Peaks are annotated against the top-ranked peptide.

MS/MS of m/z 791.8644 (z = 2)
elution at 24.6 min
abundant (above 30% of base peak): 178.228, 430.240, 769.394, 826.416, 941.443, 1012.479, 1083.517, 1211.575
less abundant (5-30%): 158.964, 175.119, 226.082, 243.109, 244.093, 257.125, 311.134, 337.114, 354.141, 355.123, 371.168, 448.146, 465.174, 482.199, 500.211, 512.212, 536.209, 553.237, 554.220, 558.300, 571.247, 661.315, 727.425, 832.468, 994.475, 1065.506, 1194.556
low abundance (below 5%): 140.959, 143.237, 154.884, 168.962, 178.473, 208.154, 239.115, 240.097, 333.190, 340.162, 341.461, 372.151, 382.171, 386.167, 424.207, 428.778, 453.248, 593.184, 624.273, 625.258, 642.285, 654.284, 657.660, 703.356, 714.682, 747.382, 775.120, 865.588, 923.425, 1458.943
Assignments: 175.119 y1 +R | 333.190 y3 +SA | 430.240 y4 +P | 558.300 y5 +Q | 769.394 y7 +PN | 826.416 y8 +G | 941.443 y9 +N(deam) | 1012.479 y10 +A | 1083.517 y11 +A | 1211.575 y12 +Q | 244.093 b2 +EN | 372.151 b3 +Q | 500.211 b4 +Q | 571.247 b5 +A | 642.285 b6 +A | 923.425 y9-H2O | 994.475 y10-H2O | 1065.506 y11-H2O | 1194.556 y12-NH3 | 661.315 y13-H2O^2+ | 226.082 b2-H2O | 354.141 b3-H2O | 355.123 b3-NH3 | 482.199 b4-H2O | 553.237 b5-H2O | 554.220 b5-NH3 | 624.273 b6-H2O | 625.258 b6-NH3 | 243.109 internal NQ | 257.125 internal QQ | 340.162 internal PNQ | 371.168 internal NQQ | 386.167 internal QAAN(deam)
Candidates:
* ENQQAAN(deam)GPNQPSAR - confident
Mods: deamidation on N7
Chemical formula: C62H99N23O26
Monoisotopic mass: 1581.7132 Da
Error: +0.7 ppm
Backbone bonds with an ion: 11 of 14
Neutral mass: 1581.714 Da

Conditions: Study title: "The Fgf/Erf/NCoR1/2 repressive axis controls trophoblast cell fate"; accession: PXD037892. The analysed material came from Mus musculus. Recorded for this sample: strain: TSGFP trophoblast stem cell line; material: trophoblast stem cells; genotype: Tbl1x-3xFlag overexpression; treatment: PD0325901; dose: 3 µM; extract: anti-FLAG co-immunoprecipitation of nuclear extract, on-bead digest; method: Orbitrap Fusion Lumos. Proteolysis: trypsin. Method used for fragmentation: HCD.